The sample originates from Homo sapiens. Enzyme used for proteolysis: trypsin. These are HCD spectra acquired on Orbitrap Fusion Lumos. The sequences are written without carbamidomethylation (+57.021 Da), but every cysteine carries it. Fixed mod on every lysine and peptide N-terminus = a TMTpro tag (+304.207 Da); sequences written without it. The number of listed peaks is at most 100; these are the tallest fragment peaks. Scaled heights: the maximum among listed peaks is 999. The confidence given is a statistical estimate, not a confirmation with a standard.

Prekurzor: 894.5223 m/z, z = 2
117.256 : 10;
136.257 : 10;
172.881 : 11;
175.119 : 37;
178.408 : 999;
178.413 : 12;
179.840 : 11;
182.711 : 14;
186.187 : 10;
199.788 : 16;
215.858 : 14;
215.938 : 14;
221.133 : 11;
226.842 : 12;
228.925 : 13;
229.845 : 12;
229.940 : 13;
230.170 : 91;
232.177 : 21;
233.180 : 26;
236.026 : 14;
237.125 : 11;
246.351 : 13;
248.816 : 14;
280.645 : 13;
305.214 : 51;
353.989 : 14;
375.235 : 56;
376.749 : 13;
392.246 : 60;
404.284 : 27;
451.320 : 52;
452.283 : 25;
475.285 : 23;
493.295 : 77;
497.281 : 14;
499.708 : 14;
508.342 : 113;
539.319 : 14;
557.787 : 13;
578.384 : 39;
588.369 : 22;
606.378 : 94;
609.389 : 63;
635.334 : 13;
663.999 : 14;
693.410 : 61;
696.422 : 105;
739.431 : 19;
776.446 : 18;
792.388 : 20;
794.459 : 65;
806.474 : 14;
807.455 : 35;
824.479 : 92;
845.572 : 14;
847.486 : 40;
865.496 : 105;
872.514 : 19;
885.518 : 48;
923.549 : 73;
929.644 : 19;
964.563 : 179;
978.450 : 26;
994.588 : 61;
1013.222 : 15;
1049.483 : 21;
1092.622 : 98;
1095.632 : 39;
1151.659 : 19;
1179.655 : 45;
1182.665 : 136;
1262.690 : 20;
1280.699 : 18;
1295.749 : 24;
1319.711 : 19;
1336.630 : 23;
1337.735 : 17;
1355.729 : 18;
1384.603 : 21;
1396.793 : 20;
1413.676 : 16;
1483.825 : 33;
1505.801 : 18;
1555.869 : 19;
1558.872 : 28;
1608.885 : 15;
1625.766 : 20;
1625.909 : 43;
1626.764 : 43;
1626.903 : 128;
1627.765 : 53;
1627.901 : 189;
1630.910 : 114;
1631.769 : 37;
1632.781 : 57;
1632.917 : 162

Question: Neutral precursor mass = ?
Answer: The expression (m/z − 1.00728) × 2 evaluates to 1787.030 Da.

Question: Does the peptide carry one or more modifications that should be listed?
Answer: Modifications to report: none.

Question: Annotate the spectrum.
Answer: {"964.563": "b7", "1182.665": "y9", "508.342": "y2", "696.422": "y4", "865.496": "b6", "1092.622": "b8", "606.378": "b3", "824.479": "y5", "493.295": "b2", "923.549": "y6", "794.459": "b5", "609.389": "y3", "693.410": "b4", "994.588": "y7", "392.246": "b1", "451.320": "y1", "305.214": "cleaved tag", "885.518": "p-H2O++", "1179.655": "b9", "847.486": "b6-H2O", "1095.632": "y8", "578.384": "a3", "807.455": "y5-NH3", "1295.749": "y10", "475.285": "b2-H2O", "588.369": "b3-H2O", "1396.793": "y11", "1262.690": "b10-H2O", "1151.659": "a9", "1319.711": "b11-H2O", "1280.699": "b10", "776.446": "b5-H2O", "1337.735": "b11", "806.474": "y5-H2O", "539.319": "y8-H2O++"}

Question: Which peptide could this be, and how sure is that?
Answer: STISTAVQSTGK, very strong

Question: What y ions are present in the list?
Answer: y1, y2, y3, y4, y5, y6, y7, y8, y9, y10 and y11.

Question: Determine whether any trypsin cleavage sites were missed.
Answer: Missed sites: 0.

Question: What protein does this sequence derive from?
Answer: Protein FAM114A2 (FAM114A2, Q9NRY5), residues 156 to 167.

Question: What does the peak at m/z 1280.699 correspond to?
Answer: m/z 1280.699 = b10; the first 10 residues (STISTAVQST), charge 1+.